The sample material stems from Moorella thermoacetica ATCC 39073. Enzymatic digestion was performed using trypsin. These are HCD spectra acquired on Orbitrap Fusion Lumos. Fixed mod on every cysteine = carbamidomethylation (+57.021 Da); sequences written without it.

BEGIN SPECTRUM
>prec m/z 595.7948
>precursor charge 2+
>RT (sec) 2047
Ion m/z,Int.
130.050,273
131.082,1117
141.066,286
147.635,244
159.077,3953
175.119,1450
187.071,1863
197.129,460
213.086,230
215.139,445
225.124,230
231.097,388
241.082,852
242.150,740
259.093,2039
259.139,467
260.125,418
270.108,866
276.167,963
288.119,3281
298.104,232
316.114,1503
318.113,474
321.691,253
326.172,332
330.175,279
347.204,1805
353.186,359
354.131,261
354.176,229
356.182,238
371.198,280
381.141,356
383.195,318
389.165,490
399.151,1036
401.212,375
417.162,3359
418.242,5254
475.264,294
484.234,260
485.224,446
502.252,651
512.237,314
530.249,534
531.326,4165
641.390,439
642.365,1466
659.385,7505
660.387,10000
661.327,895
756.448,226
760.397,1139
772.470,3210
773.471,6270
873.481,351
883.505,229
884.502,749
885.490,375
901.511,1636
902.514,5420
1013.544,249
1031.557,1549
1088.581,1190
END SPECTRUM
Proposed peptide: EGMIVGEAATGR, probability 0.90
Molecular formula: C48H83N15O18S
Mass error: -0.9 ppm
Backbone bonds with an ion: 6 of 11
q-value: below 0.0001
Precursor neutral mass: 1189.575 Da
Stretches of unproven order: E1-G2, G6-E7, A8-G11
Peak annotations: 175.119 = y1, 475.264 = y5, 661.327 = y7, 760.397 = y8, 873.481 = y9, 187.071 = b2, 318.113 = b3, 159.077 = a2
Another precursor seems to contribute: TGEEIQIAATR (2+), giving 276.167 = y2, 288.119 = b3, 347.204 = y3, 417.162 = b4, 418.242 = y4, 530.249 = b5, 531.326 = y5, 659.385 = y6, 772.470 = y7, 901.511 = y8